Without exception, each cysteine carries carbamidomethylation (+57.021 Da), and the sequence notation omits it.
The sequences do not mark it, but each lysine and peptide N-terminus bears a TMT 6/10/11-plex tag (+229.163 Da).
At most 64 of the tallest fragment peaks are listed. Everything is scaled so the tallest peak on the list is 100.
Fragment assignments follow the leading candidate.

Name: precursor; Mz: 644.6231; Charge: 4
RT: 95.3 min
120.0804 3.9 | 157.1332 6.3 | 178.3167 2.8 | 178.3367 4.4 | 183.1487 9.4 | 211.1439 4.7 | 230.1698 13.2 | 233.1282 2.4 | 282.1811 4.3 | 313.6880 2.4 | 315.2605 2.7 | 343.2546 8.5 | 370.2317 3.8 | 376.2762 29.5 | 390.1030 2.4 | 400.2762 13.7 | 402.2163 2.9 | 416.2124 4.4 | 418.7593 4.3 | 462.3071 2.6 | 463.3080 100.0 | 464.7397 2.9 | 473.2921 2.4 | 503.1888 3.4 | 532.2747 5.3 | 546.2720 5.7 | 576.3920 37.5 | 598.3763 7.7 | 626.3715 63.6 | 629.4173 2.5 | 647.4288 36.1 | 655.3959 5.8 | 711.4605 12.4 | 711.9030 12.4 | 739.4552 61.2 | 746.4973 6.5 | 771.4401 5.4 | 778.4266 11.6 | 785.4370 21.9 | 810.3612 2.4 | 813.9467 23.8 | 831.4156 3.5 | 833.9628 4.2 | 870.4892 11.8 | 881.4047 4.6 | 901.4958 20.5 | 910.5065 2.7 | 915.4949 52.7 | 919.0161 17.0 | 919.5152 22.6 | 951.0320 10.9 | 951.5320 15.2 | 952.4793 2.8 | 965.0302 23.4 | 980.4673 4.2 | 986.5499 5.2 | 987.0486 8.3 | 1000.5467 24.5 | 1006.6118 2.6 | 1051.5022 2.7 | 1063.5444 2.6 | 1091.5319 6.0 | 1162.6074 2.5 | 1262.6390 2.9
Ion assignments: y1 at 376.28, y2 at 463.31, y3 at 576.39, y4 at 647.43, y5 at 746.50, y7 at 1006.61, y9²⁺ at 655.40, y11²⁺ at 778.43, y12²⁺ at 813.95, y13²⁺ at 870.49, y14²⁺ at 919.02, b1 at 343.25, b2 at 400.28, b4 at 626.37, b5 at 739.46, b11²⁺ at 711.90, b12²⁺ at 785.44, b13²⁺ at 833.96, b14²⁺ at 915.49, b15²⁺ at 965.03, b16²⁺ at 1000.55, y4-H2O at 629.42, y14-NH3²⁺ at 910.51, a1 at 315.26, a4 at 598.38, a5 at 711.46, internal IP-CO at 183.15, internal IP at 211.14, internal PLA at 282.18, Imm-F at 120.08, intact tag at 230.17, y14²⁺+i at 919.52
Best match: LGPEIPLAMDRFPYVALSK
How sure: almost certain
Chemical formula: C115[13C]8H197N25[15N]2O30S | Calculated mass: 2574.4649 Da | Intensity explained: 81% | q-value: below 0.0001 | Protein match: Alkaline phosphatase, placental type (ALPP, P05187) | Order not shown by the fragments: P3-E4, M9-D10

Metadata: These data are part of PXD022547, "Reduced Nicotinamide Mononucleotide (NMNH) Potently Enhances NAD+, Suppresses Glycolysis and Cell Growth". Sample species: Homo sapiens. Recorded for this sample: material: cultured cells. Protein cleavage by trypsin. Acquisition: HCD on Orbitrap Fusion Lumos.